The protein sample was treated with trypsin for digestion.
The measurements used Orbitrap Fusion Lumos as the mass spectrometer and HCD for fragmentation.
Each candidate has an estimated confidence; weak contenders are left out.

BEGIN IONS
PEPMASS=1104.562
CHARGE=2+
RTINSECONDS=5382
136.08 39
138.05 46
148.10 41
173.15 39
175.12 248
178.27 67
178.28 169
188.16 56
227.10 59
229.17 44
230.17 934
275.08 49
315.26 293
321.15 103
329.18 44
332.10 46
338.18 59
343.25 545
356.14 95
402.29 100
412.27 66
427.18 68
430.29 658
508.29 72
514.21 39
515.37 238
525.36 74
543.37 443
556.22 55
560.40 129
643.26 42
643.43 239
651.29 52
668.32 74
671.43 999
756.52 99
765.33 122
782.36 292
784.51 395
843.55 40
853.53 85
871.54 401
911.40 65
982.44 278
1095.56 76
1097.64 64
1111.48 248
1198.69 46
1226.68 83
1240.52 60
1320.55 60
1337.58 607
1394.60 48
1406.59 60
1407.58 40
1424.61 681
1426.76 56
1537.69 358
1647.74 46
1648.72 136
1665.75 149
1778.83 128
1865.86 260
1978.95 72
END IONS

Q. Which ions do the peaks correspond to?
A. {"136.08": "imm Y", "175.12": "y1", "227.10": "PE internal", "230.17": "tag ion", "275.08": "NC[Carbamidomethyl] internal", "315.26": "a1", "321.15": "y2-17", "329.18": "SLQ internal", "332.10": "NC[Carbamidomethyl]G internal", "338.18": "y2", "343.25": "b1", "356.14": "PEE internal", "402.29": "a2", "412.27": "b2-18", "427.18": "PEEA internal", "430.29": "b2", "508.29": "y4", "515.37": "a3", "525.36": "b3-18", "543.37": "b3", "556.22": "PEEAE internal", "643.43": "a4", "651.29": "y5-17", "668.32": "y5", "671.43": "b4", "756.52": "a5", "765.33": "y6-17", "782.36": "y6", "784.51": "b5", "843.55": "a6", "853.53": "b6-18", "871.54": "b6", "911.40": "y7", "982.44": "y8", "1095.56": "precursor-18^2+", "1097.64": "b8", "1111.48": "y9", "1198.69": "a9", "1226.68": "b9", "1240.52": "y10", "1320.55": "y11-17", "1337.58": "y11", "1406.59": "y12-18", "1407.58": "y12-17", "1424.61": "y12", "1426.76": "b11", "1537.69": "y13", "1647.74": "y14-18", "1648.72": "y14-17", "1665.75": "y14", "1778.83": "y15", "1865.86": "y16"}

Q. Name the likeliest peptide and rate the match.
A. [TMT6plex]-LSLQISPEEAENC[Carbamidomethyl]GLYR [secure, 99%]

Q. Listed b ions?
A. b1, b2, b3, b4, b5, b6, b8, b9 and b11.

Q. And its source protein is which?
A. C4a anaphylatoxin (LOC481722, A0A8P0PB17, Canis lupus), residues 238 to 254 (shared; other genes: 1).